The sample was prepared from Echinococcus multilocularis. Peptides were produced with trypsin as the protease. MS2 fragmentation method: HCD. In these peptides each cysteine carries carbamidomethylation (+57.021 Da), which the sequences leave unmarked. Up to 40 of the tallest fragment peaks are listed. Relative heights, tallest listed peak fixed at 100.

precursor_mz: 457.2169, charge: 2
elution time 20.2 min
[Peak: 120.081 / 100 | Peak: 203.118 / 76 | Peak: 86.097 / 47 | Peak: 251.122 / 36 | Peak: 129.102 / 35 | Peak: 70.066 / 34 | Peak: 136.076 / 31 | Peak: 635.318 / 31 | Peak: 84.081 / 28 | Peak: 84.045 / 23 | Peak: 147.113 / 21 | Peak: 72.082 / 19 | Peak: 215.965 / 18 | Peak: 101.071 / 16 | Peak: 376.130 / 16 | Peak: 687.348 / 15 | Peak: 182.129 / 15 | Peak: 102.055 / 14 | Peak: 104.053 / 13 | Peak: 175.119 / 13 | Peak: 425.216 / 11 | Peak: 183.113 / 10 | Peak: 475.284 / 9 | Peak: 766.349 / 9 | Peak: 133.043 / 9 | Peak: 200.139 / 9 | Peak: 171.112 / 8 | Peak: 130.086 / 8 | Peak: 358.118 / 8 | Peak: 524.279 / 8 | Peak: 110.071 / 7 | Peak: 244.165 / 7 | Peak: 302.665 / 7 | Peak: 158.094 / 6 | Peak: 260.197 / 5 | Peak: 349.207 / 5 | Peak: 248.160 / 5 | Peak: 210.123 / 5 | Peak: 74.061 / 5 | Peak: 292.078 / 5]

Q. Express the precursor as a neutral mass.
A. 912.419 Da, obtained as 2 × (m/z − 1.00728).

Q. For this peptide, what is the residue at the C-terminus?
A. Lysine, written K.

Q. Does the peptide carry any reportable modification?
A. Nope.

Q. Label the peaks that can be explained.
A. y1 = 147.113, y2 = 260.197, y4 = 475.284, y5 = 635.318, y1-H2O = 129.102, y1-NH3 = 130.086, a2 = 251.122, int CSQ-H2O = 358.118, int CSQ = 376.130, Imm-Q-NH3 = 84.045, Imm-K-NH3 = 84.081, Imm-L/I = 86.097, Imm-Q = 101.071, Imm-M = 104.053, Imm-F = 120.081, Imm-C(cam) = 133.043

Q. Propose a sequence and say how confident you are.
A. FMCSQLK
Chance of being right: 99%

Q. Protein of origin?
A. Succinyl-CoA synthetase beta chain (EmuJ_000818100, A0A068Y734), residues 208 to 214.

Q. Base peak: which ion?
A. Ion: Imm-F. m/z: 120.081. Corresponds to the immonium ion of phenylalanine.